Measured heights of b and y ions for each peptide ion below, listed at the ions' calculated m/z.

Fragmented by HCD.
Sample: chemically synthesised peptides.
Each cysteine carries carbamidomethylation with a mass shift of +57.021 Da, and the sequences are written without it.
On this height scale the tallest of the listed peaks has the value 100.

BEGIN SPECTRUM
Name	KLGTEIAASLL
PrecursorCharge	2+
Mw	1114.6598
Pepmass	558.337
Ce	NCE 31
mass;Abundance;ion
132.102;51;y_1
245.186;33;y_2
357.213;9;b_7 2+
529.298;13;b_5
642.382;43;b_6
713.419;32;b_7
784.456;38;b_8
871.488;100;b_9
984.572;33;b_10
END SPECTRUM

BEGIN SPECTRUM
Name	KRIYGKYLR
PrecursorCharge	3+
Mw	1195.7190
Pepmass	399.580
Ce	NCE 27
mass;Abundance;ion
175.119;19;y_1
226.137;5;y_3 2+
281.179;2;b_4 2+
285.203;4;b_2
288.203;25;y_2
290.184;7;y_4 2+
309.690;2;b_5 2+
318.695;6;y_5 2+
373.737;29;b_6 2+
398.287;2;b_3
451.266;100;y_3
455.269;6;b_7 2+
456.769;3;y_7 2+
511.811;2;b_8 2+
534.819;15;y_8 2+
561.351;7;b_4
579.361;9;y_4
618.372;25;b_5
636.383;19;y_5
746.467;6;b_6
799.446;3;y_6
END SPECTRUM

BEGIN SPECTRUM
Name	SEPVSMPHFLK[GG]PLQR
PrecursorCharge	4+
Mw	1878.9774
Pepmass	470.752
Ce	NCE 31
mass;Abundance;ion
175.119;12;y_1
217.082;60;b_2
257.161;14;y_4 2+
303.178;23;y_2
339.206;3;y_7 3+
378.230;3;y_5 2+
416.262;10;y_3
417.244;2;y_9 3+
508.306;5;y_7 2+
513.314;93;y_4
555.308;44;y_13 3+
576.835;23;y_8 2+
625.362;100;y_9 2+
690.882;7;y_10 2+
734.398;82;y_11 2+
755.452;27;y_5
783.932;41;y_12 2+
868.536;29;y_6
1015.605;25;y_7
1152.664;6;y_8
1249.716;3;y_9
END SPECTRUM

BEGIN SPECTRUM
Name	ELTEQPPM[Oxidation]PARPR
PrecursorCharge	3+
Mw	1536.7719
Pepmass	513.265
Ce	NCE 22
mass;Abundance;ion
243.134;5;b_2
344.182;1;b_3
420.729;4;y_7 2+
469.255;100;y_8 2+
473.224;1;b_4
533.285;21;y_9 2+
597.806;11;y_10 2+
601.283;2;b_5
648.330;26;y_11 2+
END SPECTRUM

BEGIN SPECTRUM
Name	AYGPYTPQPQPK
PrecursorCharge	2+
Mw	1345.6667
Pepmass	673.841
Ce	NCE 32
mass;Abundance;ion
147.113;2;y_1
235.108;14;b_2
244.166;33;y_2
292.129;7;b_3
347.698;5;y_6 2+
398.222;2;y_7 2+
469.277;49;y_4
528.280;14;y_9 2+
556.790;6;y_10 2+
597.336;2;y_5
653.293;3;b_6
694.388;100;y_6
795.436;36;y_7
958.499;16;y_8
1055.552;11;y_9
1112.573;23;y_10
END SPECTRUM

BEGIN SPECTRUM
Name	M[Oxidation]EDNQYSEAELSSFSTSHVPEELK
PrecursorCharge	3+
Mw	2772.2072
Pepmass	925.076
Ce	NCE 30
mass;Abundance;ion
147.113;16;y_1
260.197;15;y_2
277.085;31;b_2
392.112;25;b_3
506.155;7;b_4
615.335;100;y_5
634.214;27;b_5
680.841;5;y_12 2+
714.403;7;y_6
724.357;16;y_13 2+
780.899;17;y_14 2+
845.420;23;y_15 2+
851.462;6;y_7
880.939;25;y_16 2+
945.460;17;y_17 2+
988.976;68;y_18 2+
1039.542;6;y_9
1070.508;50;y_19 2+
1126.574;30;y_10
1134.537;7;y_20 2+
1191.558;16;y_21 2+
1249.072;19;y_22 2+
1360.674;15;y_12
1447.706;14;y_13
END SPECTRUM

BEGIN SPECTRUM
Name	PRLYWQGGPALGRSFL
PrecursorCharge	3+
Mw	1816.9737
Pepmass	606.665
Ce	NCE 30
mass;Abundance;ion
132.102;54;y_1
254.161;8;b_2
279.170;10;y_2
346.708;8;y_6 2+
358.698;24;b_5 2+
422.727;17;b_6 2+
430.753;92;y_8 2+
451.238;10;b_7 2+
459.264;10;y_9 2+
479.748;20;b_8 2+
528.275;17;b_9 2+
530.309;35;b_4
579.325;100;y_5
692.409;82;y_6
716.388;54;b_5
763.446;54;y_7
770.413;12;b_14 2+
782.917;24;y_14 2+
843.947;9;b_15 2+
844.446;41;b_6
860.499;96;y_8
901.468;29;b_7
917.520;25;y_9
958.489;50;b_8
974.542;69;y_10
END SPECTRUM

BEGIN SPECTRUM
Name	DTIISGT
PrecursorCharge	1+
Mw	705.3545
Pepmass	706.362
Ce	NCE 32
mass;Abundance;ion
177.087;9;y_2
217.082;46;b_2
264.119;11;y_3
330.166;100;b_3
377.203;13;y_4
443.250;24;b_4
530.282;13;b_5
END SPECTRUM

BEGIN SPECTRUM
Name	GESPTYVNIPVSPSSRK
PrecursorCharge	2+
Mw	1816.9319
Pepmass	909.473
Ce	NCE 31
mass;Abundance;ion
187.071;3;b_2
274.103;2;b_3
472.204;2;b_5
574.331;12;y_5
635.267;5;b_6
661.363;11;y_6
673.875;2;y_12 2+
734.336;6;b_7
772.925;19;y_14 2+
816.441;11;y_15 2+
848.378;4;b_8
857.484;100;y_8
961.463;9;b_9
970.568;10;y_9
1084.611;29;y_10
1183.679;16;y_11
1346.743;4;y_12
1447.790;2;y_13
1544.843;1;y_14
END SPECTRUM